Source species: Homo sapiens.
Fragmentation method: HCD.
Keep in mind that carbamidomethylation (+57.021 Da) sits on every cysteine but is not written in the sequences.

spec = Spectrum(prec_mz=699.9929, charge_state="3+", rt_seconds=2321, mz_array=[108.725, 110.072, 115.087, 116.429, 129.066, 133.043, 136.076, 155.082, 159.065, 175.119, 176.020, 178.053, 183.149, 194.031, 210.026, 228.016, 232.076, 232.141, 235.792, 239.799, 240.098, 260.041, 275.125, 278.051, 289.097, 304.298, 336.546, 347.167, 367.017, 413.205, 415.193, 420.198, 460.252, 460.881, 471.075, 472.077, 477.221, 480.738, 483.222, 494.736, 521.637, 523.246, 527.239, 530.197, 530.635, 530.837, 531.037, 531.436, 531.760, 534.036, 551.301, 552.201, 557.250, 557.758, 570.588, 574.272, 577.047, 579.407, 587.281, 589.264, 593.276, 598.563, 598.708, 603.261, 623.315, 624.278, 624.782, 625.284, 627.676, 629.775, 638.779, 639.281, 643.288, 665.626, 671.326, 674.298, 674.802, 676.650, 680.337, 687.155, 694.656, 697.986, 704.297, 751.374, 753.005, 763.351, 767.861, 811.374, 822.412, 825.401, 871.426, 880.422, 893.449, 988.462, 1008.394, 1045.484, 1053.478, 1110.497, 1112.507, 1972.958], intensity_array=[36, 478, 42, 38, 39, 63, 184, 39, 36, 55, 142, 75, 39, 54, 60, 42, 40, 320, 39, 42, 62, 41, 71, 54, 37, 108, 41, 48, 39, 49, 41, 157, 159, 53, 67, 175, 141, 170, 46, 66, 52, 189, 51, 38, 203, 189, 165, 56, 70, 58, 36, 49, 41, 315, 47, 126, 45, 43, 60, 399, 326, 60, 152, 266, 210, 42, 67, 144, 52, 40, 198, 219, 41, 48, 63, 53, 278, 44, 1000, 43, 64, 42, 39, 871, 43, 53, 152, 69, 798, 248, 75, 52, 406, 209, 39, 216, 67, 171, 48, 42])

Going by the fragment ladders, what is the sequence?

Precursor: m/z 699.9929; charge: 3+; neutral mass: 2096.957 Da.

y series read C-terminus first; origin at water plus a proton (19.018):
y1 175.119: +156.101 = R
y2 232.141: +57.022 = G
y3 347.167: +115.026 = D
y4 460.252: +113.085 = L/I
y5 623.315: +163.063 = Y
y6 680.337: +57.022 = G
y7 751.374: +71.037 = A
y8 822.412: +71.038 = A
y9 893.449: +71.037 = A
y10 1053.478: +160.029 = C(+57.02)
y11 1110.497: +57.019 = G
Taking the last y ion from MH+ leaves 987.47 = a gap that this step does not resolve

b-ion ladder, read starting at the N-terminus, from a single proton (1.007):
b2 155.082: +154.075 = a gap (could be G + P, in either order)
b 420.198: +265.116 = a gap (could be H + Q, in either order)
b 477.221: +57.023 = G
b 574.272: +97.051 = P
b 671.326: +97.054 = P
b 825.401: +154.075 = a gap (could be G + P, in either order)
b 988.462: +163.061 = Y
b 1045.484: +57.022 = G

From these steps alone: (154.075 Da)(265.116 Da)GPP(154.075 Da)YGCAAAGYLDGR. Read L as L or I.

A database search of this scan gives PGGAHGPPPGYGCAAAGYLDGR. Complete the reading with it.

Gap 154.075 -> PG (154.074)
Gap 265.116 -> GAH (265.117)
Gap 154.075 -> PG (154.074)
Total: 2096.949 Da calculated, 2096.957 Da from the precursor.

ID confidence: confident
Fragment matches: H immonium = 110.072; GA internal = 129.066; C(cam) immonium = 133.043; Y immonium = 136.076; b2 = 155.082; y1 = 175.119; CA internal = 232.076; y2 = 232.141; GCA internal = 289.097; y3 = 347.167; b10++ = 413.205; b5 = 420.198; y4 = 460.252; b6 = 477.221; b11++ = 494.736; b12++ = 523.246; y10++ = 527.239; b7 = 574.272; b13++ = 603.261; y5 = 623.315; b14-H2O++ = 629.775; b14++ = 638.779; b14++ iso1 = 639.281; b8 = 671.326; b15++ = 674.298; y6 = 680.337; y7 = 751.374; y16++ = 811.374; y8 = 822.412; b10 = 825.401; y9 = 893.449; b11 = 988.462; b12 = 1045.484; y10 = 1053.478; y11 = 1110.497